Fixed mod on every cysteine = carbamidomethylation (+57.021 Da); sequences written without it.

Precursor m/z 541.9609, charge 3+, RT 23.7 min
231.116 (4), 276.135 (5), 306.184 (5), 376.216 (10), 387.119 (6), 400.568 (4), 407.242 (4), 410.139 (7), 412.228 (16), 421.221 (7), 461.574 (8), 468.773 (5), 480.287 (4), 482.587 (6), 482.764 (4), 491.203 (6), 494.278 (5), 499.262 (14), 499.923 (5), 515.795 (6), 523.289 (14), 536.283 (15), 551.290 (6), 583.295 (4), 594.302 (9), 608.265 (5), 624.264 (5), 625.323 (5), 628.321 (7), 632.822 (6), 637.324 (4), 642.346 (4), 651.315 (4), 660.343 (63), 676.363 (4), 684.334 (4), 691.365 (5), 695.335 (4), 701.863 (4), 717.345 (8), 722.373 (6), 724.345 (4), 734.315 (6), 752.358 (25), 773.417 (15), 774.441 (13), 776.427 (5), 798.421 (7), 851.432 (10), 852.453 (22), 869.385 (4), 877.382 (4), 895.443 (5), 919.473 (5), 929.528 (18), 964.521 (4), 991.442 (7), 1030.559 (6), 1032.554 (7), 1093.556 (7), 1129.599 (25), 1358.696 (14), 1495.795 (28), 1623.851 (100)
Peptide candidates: {"KHNDVTGVIHFAASK": "99%"}
PTMs: none | Calculated mass: 1622.8529 Da | Source protein: UDP-glucose 4-epimerase (SAMN05444388_101181, A0A1M5FZE2) | Protein positions: 71-85 | Taxon: Flavobacterium johnsoniae | Neutral mass: 1622.861 Da | Order taken from the database: N3-V5, A12-K15
Peak labels:
| m/z | ion |
|---|---|
| 376.216 | y4+ |
| 523.289 | y5+ |
| 660.343 | y6+ |
| 773.417 | y7+ |
| 929.528 | y9+ |
| 1030.559 | y10+ |
| 515.795 | y10++ |
| 1358.696 | y13+ |
| 1495.795 | y14+ |
| 594.302 | b5+ |
| 695.335 | b6+ |
| 752.358 | b7+ |
| 851.432 | b8+ |
| 964.521 | b9+ |
| 482.764 | b9++ |
| 551.290 | b10++ |
| 642.346 | y6-H2O+ |
| 536.283 | p-NH3+++ |
| 1623.851 | p+ |

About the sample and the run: The biological source of the sample is Flavobacterium johnsoniae. Enzyme: trypsin. Instrument of acquisition: timsTOF Pro.